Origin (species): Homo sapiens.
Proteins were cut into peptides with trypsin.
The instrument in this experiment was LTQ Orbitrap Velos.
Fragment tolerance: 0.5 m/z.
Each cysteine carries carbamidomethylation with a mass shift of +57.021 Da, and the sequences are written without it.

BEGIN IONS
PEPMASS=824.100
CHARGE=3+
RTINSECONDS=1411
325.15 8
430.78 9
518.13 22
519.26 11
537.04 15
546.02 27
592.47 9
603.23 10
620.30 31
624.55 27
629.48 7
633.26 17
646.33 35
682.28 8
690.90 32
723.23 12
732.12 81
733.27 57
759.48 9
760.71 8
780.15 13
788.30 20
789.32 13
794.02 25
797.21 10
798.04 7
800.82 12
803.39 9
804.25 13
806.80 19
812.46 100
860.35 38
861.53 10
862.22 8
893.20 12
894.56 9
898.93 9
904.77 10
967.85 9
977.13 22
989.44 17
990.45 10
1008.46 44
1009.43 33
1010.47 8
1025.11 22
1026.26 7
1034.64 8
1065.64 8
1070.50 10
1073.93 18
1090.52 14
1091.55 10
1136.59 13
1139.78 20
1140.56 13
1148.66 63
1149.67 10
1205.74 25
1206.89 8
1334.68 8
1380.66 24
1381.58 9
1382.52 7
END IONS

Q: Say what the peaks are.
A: 325.15 [b3], 430.78 [y7²⁺], 518.13 [y4], 546.02 [y9²⁺], 603.23 [y10²⁺ or b6-NH3], 620.30 [b6], 629.48 [y5-NH3], 633.26 [b11²⁺], 646.33 [y5], 690.90 [b12²⁺], 732.12 [y12²⁺], 759.48 [y6], 860.35 [y7], 861.53 [y7 iso1], 893.20 [b8], 977.13 [b17²⁺], 989.44 [y8], 1008.46 [b9], 1009.43 [b9 iso1], 1025.11 [y17²⁺ or b18-H2O²⁺], 1073.93 [y18²⁺], 1090.52 [y9], 1091.55 [y9 iso1], 1136.59 [b10], 1148.66 [b20²⁺], 1205.74 [y10], 1206.89 [y10 iso1], 1334.68 [y11], 1380.66 [b12], 1381.58 [b12 iso1]

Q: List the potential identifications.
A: {"[Gln->pyro-Glu]-QGRPVVICDKEDTETIKNTKR": "99%"}

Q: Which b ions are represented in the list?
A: b3, b6, b8, b9, b10, b11, b12, b17 and b20.

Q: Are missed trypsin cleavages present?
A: missed=3; after K10, K17 and K20.

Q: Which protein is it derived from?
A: Glutamine--fructose-6-phosphate aminotransferase [isomerizing] 1 (GFPT1, Q06210), residues 631 to 651.

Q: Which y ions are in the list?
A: y4, y5, y6, y7, y8, y9, y10, y11, y12 and y18.